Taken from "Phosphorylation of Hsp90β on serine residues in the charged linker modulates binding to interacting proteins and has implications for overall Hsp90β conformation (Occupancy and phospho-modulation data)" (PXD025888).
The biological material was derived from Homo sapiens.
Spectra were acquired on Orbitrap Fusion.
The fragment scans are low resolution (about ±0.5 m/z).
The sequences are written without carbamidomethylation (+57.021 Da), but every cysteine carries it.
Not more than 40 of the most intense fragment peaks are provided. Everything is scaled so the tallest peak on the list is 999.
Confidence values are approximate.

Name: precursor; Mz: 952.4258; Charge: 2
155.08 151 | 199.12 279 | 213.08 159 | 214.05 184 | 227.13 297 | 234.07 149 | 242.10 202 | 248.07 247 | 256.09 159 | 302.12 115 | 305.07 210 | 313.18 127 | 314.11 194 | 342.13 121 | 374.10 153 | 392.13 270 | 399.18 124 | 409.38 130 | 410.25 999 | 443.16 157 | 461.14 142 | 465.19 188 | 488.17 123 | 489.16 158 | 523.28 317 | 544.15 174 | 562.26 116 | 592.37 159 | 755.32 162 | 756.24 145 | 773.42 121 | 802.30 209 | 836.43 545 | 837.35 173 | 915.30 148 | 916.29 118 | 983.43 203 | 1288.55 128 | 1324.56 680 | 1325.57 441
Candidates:
  SCGSSTPDEFPTDIPGTK[+8.0142]	0.99
Mass error: -1.4 ppm
Cleavages seen: 11 of 17
Protein match: Eukaryotic translation initiation factor 2 subunit 3 (EIF2S3, P41091)
Location: 104-121
Taxon: Homo sapiens
Observed mass: 1902.837 Da
What each peak is: [(410.25, "y4"), (1324.56, "y12"), (836.43, "y8"), (1325.57, "y12 isotope"), (523.28, "y5"), (392.13, "b4"), (248.07, "b2"), (305.07, "b3"), (983.43, "y9"), (837.35, "y8 isotope"), (256.09, "y2"), (374.10, "b4-H2O"), (155.08, "y1"), (461.14, "b5-H2O"), (313.18, "y3"), (562.26, "b6-H2O")]